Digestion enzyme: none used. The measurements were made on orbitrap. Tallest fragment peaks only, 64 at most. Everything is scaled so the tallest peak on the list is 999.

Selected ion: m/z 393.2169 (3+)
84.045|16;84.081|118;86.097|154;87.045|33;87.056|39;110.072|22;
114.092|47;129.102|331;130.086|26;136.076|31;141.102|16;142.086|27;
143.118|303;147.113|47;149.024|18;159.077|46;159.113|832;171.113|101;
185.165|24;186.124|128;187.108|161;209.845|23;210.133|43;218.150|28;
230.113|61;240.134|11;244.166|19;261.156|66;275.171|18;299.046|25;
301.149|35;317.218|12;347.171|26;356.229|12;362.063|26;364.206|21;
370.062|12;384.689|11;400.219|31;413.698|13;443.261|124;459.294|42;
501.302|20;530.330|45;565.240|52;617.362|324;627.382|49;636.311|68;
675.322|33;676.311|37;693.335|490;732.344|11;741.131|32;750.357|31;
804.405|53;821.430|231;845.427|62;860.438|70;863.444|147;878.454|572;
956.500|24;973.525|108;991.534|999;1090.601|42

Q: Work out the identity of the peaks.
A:
147.11 y1 +K
636.31 y5
693.34 y6 +G
347.17 y6²⁺
821.43 y7 +K
878.45 y8 +G
991.53 y9 +L
1090.60 y10 +V
364.21 y10³⁺
187.11 b2 +SV
129.10 y1-H2O
130.09 y1-NH3
675.32 y6-H2O
676.31 y6-NH3
804.41 y7-NH3
860.44 y8-H2O
973.53 y9-H2O
159.11 a2
143.12 int(LG-CO)
171.11 int(LG)
186.12 int(GK)
356.23 int(LGKG)
84.08 imm K-NH3
86.10 imm L/I

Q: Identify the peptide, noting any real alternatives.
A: SVLGKGSMRDK, 99%